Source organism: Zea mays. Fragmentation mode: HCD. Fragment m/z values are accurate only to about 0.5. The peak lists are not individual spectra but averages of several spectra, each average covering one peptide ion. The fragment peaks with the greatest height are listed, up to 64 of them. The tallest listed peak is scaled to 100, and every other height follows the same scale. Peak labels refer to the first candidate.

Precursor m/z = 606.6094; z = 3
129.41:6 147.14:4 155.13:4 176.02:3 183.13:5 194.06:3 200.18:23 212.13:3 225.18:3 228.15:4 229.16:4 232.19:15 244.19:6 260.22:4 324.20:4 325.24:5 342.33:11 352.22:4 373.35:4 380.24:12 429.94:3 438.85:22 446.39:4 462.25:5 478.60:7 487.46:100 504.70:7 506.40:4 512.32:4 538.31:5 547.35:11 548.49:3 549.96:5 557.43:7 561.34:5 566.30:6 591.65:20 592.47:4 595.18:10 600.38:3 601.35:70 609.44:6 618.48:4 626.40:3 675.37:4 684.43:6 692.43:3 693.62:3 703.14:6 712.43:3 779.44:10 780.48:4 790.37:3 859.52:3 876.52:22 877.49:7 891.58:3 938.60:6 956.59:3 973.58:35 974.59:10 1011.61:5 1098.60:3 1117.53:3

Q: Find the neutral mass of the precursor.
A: 1816.806 Da [(m/z − 1.00728) × 3].

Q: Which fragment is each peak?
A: 232.19 -> y2 +GR, 446.39 -> y4 +VD, 547.35 -> y5 +T, 684.43 -> y6 +H, 1011.61 -> y9 +PTE, 506.40 -> y9++, 1098.60 -> y10 +S, 549.96 -> y10++, 618.48 -> y11++ +H, 260.22 -> b2 +QM, 380.24 -> b3-NH3, 566.30 -> b4-NH3, 790.37 -> b6-NH3, 779.44 -> a6, 548.49 -> y5 isotope

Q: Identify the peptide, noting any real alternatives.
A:
1. QMHWHSPTEHTVDGR	almost certain

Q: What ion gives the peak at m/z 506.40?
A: m/z 506.40, ion y9++, the last 9 residues (PTEHTVDGR), charge 2+.